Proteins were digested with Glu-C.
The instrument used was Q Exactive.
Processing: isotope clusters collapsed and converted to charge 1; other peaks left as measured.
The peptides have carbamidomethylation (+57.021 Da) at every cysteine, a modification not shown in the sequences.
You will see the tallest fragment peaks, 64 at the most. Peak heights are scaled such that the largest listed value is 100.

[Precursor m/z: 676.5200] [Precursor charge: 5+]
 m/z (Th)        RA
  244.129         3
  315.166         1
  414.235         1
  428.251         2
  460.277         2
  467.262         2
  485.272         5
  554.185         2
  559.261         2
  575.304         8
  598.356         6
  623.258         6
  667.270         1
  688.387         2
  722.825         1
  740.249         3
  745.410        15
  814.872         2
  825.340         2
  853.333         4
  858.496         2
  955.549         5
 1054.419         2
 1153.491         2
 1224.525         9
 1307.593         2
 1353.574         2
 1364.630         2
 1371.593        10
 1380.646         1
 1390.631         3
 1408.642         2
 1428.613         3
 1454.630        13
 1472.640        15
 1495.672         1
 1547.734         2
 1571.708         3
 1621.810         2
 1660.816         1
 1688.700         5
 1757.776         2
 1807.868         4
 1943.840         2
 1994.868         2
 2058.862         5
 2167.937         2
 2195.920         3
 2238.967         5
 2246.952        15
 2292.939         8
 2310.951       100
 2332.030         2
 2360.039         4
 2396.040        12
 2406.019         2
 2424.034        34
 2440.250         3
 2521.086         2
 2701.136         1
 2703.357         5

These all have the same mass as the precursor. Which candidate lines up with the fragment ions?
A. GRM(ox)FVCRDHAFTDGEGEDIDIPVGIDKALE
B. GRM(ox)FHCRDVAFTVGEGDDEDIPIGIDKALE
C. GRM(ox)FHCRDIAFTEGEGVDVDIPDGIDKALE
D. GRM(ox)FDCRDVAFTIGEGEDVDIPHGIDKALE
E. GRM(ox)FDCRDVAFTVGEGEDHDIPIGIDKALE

Answer: E, GRM(ox)FDCRDVAFTVGEGEDHDIPIGIDKALE.

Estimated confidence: confident, 99%
Assignments:
y4+ 460.28
y5+ 575.30
y6+ 688.39
y7+ 745.41
y8+ 858.50
y9+ 955.55
y15+ 1621.81
y17+ 1807.87
b5+ 623.26
b8+ 1054.42
b9+ 1153.49
b10+ 1224.53
b11+ 1371.59
b12+ 1472.64
b13+ 1571.71
b14++ 814.87
b15+ 1757.78
b17+ 1943.84
b18+ 2058.86
b19+ 2195.92
b20+ 2310.95
b21+ 2424.03
b22+ 2521.09
b5-CH4SO+ 559.26
b11-CH4SO+ 1307.59
b11-H2O+ 1353.57
b12-CH4SO+ 1408.64
b12-H2O+ 1454.63
b18-CH4SO+ 1994.87
b20-CH4SO+ 2246.95
b20-H2O+ 2292.94
b21-CH4SO+ 2360.04
b21-H2O+ 2406.02
a19+ 2167.94
a21+ 2396.04
internal DK 244.13
internal DKA 315.17
internal GIDK 414.24
internal IDKA 428.25